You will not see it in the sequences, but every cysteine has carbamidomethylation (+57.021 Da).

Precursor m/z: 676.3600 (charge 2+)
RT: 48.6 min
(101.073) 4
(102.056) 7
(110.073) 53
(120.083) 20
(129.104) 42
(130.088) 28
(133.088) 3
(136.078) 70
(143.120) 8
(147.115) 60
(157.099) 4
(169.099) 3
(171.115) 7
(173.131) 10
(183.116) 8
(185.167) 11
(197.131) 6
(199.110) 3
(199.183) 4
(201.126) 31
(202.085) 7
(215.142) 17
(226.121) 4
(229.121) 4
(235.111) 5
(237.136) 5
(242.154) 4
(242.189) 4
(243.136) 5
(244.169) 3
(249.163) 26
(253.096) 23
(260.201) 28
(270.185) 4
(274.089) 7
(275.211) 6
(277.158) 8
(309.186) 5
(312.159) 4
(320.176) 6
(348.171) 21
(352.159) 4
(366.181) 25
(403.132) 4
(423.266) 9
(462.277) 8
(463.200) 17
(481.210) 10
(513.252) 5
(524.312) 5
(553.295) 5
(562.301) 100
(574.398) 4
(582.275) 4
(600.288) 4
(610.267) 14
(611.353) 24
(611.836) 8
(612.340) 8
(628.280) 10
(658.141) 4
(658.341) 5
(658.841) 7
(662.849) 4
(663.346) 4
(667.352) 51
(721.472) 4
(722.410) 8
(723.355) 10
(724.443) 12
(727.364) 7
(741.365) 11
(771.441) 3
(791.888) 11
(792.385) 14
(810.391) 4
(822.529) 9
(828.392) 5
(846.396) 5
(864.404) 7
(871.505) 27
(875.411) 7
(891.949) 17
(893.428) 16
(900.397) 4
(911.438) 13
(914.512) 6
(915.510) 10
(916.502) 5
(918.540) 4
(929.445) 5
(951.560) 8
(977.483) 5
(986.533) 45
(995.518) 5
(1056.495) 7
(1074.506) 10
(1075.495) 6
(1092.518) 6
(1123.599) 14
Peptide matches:
1. EVHDFISTYIK (0.99)
Modifications: none
Molecular formula: C63H94N14O19
Calculated monoisotopic mass: 1350.6820 Da
Precursor mass error: +17.4 ppm
Matched intensity: 70%
Backbone bonds with an ion: 10 of 10
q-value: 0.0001
Taxon: Carnobacterium divergens
Neutral mass: 1350.705 Da
Residues whose order the peaks leave open: none
Peak annotations:
102.056	a1
110.073	immonium H
120.083	immonium F
129.104	y1-H2O
130.088	y1-NH3
136.078	immonium Y
147.115	y1
201.126	a2
229.121	b2
237.136	VH internal
242.189	y2-H2O
249.163	YI-CO internal
253.096	HD internal
260.201	y2
277.158	YI internal
348.171	b3-H2O
366.181	b3
423.266	y3
463.200	b4-H2O
481.210	b4
513.252	HDFI internal
524.312	y4
553.295	y9-H2O^2
562.301	y9^2
600.288	a5
610.267	b5-H2O
611.353	y5
611.836	y10^2
612.340	y10^2 M+1
628.280	b5
667.352	precursor-H2O^2
723.355	b6-H2O
741.365	b6
810.391	b7-H2O
828.392	b7
871.505	y7
911.438	b8-H2O
929.445	b8
986.533	y8
1074.506	b9-H2O
1092.518	b9
1123.599	y9

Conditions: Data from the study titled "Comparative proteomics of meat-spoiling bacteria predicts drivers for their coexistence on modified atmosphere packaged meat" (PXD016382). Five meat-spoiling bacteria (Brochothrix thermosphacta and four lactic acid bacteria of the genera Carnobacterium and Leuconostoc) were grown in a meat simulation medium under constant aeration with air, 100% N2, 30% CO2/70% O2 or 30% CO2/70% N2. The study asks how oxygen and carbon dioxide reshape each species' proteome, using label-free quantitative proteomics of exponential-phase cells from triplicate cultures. The sample: material: bacterial cells; medium: meat simulation medium; time: exponential growth phase. The digestion used trypsin. Instrument: Q Exactive HF-X (fragmentation by HCD).